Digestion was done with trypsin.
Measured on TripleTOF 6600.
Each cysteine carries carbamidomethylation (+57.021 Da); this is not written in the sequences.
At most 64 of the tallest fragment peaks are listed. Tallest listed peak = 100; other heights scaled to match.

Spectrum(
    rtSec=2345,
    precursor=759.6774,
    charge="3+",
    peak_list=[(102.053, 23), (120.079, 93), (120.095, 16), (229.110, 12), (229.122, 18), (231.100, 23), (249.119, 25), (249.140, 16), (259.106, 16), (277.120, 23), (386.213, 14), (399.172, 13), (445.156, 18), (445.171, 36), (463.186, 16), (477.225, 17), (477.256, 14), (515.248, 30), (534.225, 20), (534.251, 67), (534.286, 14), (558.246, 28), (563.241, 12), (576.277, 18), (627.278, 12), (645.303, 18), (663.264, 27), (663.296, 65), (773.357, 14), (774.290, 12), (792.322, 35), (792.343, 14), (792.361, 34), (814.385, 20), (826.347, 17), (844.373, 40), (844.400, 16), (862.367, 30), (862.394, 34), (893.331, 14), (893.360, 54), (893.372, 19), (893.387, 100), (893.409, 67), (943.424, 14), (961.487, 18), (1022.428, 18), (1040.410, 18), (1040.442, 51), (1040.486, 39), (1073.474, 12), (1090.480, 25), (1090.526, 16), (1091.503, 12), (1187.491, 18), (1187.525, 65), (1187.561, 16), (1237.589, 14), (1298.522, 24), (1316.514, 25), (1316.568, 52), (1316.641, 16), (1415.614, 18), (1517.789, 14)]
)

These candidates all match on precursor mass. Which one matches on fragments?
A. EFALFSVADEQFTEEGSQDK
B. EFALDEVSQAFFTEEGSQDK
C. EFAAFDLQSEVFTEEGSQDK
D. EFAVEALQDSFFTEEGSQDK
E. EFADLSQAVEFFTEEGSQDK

EFADLSQAVEFFTEEGSQDK, choice E. Matched b and y ion counts: 8 for A, 11 for B, 8 for C, 11 for D and 15 for E.

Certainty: 0.99
Fragment ions: 102.053 = a1 | 120.079 = immonium F | 231.100 = int. TE | 249.119 = a2 | 259.106 = b2-H2O | 277.120 = b2 | 445.171 = b4-H2O | 463.186 = b4 | 477.225 = y4 | 534.251 = y5 | 558.246 = b5-H2O | 576.277 = b5 | 663.296 = b6 | 773.357 = b7-H2O | 792.343 = y7 | 844.373 = b8-H2O | 862.394 = b8 | 893.387 = y8 | 1022.428 = y9-H2O | 1040.442 = y9 | 1073.474 = b10-NH3 | 1090.526 = b10 | 1187.525 = y10 | 1237.589 = b11 | 1316.568 = y11 | 1415.614 = y12